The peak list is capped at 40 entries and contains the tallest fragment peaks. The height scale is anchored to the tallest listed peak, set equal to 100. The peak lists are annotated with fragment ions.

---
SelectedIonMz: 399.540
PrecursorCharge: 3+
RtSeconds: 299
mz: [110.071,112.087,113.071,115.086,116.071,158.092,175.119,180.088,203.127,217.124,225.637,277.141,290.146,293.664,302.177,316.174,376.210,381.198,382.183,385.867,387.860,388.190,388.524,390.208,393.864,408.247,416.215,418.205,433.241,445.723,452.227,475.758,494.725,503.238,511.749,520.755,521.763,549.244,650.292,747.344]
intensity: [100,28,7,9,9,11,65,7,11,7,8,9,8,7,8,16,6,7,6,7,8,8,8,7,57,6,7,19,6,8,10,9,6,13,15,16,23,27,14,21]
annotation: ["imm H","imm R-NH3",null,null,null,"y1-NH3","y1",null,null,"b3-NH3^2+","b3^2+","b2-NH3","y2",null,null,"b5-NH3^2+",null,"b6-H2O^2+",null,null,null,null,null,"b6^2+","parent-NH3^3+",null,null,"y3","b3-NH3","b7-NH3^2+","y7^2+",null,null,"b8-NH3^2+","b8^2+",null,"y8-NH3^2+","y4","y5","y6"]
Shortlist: {"HRRPTMQDR": "near certain"}
Modified residues: none
Molecular formula: C47H81N21O14S
Calculated mass: 1195.5993 Da
Intensity explained: 77%
Precursor neutral mass: 1195.598 Da
Order not shown by the fragments: H1-R2

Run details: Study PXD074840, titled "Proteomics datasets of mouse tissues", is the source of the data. The sample analysed here came from Mus musculus. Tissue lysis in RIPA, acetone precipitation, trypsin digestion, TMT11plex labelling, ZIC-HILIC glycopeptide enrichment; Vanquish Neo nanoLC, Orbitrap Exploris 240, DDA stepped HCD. Experimental condition: strain: C57BL/6N; sex: male and female mixed in TMT set. The protein sample was treated with trypsin for digestion. These are HCD spectra acquired on Orbitrap Exploris 240.